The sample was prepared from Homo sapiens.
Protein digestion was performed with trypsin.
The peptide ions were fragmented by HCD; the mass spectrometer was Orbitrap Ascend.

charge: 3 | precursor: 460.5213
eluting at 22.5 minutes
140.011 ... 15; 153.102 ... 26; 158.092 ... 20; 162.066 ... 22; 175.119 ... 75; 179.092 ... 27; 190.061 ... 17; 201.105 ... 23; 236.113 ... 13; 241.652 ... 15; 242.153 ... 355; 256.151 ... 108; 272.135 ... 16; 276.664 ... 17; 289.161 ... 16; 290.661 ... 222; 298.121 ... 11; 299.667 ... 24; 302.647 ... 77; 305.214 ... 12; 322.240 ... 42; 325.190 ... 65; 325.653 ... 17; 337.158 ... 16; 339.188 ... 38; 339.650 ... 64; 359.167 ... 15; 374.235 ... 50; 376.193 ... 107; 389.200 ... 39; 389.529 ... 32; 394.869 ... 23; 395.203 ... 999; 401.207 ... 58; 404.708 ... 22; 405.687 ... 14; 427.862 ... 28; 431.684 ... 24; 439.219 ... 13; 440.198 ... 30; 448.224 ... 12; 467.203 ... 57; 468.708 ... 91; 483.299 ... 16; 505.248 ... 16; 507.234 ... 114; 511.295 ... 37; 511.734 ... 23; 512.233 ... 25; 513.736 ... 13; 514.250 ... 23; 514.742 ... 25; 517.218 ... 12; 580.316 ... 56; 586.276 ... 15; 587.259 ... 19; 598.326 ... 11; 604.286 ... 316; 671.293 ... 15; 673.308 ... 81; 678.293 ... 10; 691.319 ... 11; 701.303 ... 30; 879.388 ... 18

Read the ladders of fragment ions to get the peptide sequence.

With a charge of 3+, the precursor at m/z 460.5213 amounts to 1378.542 Da as a neutral molecule.

We read the y series from the C-terminus, starting from water plus a proton (19.018):
y1 175.119: +156.101 = R
y2 289.161: +114.042 = N
y3 376.193: +87.032 = S
y4 507.234: +131.041 = M
y5 604.286: +97.052 = P
Gap between the last y ion and the whole peptide (MH+): 775.26 = a stretch of undetermined residues

The steps fix [775.26 Da]PMSNR, where a mass stands for residues that they leave open.

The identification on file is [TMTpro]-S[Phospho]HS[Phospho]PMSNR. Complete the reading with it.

Gap 775.26 -> [TMTpro]-S[Phospho]HS[Phospho] (775.263)
Total: 1378.543 Da calculated, 1378.542 Da from the precursor.

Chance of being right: 99%
Fragment annotation: 158.092 = y1-NH3, 175.119 = y1, 256.151 = b2-H3PO4++, 272.135 = y2-NH3, 289.161 = y2, 302.647 = y5++, 305.214 = intact tag, 337.158 = y6-H3PO4++, 339.650 = b3-H3PO4++, 359.167 = y3-NH3, 376.193 = y3, 405.687 = y7-H3PO4++, 427.862 = precursor-H3PO4+++, 507.234 = y4, 511.295 = b2-H3PO4, 586.276 = y5-H2O, 587.259 = y5-NH3, 604.286 = y5, 673.308 = y6-H3PO4, 678.293 = b3-H3PO4